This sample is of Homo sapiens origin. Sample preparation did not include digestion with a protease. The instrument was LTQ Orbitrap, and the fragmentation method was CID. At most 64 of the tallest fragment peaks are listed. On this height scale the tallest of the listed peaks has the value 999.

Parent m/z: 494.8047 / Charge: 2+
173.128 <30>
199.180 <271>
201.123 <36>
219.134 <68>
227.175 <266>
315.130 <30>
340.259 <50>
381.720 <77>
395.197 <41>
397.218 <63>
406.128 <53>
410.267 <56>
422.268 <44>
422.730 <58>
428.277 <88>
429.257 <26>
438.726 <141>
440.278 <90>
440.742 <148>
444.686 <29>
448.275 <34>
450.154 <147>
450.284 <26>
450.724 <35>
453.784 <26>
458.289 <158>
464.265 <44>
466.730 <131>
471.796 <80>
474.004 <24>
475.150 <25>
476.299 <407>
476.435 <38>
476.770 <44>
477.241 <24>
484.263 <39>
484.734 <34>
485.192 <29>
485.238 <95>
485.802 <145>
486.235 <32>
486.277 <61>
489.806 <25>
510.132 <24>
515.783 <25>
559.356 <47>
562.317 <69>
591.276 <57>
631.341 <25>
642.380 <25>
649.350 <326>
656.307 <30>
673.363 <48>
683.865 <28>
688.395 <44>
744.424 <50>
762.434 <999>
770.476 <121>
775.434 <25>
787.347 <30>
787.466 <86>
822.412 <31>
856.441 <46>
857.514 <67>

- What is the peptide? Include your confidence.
  LIISNTKSL - 99%

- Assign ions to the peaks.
  762.434 -> y7, 649.350 -> y6, 199.180 -> a2, 227.175 -> b2, 485.802 -> parent-H2O 2+, 770.476 -> b7, 381.720 -> y7 2+, 562.317 -> y5, 219.134 -> y2, 857.514 -> b8, 340.259 -> b3, 744.424 -> y7-H2O, 201.123 -> y2-H2O, 448.275 -> y4, 429.257 -> b8 2+, 642.380 -> b6, 631.341 -> y6-H2O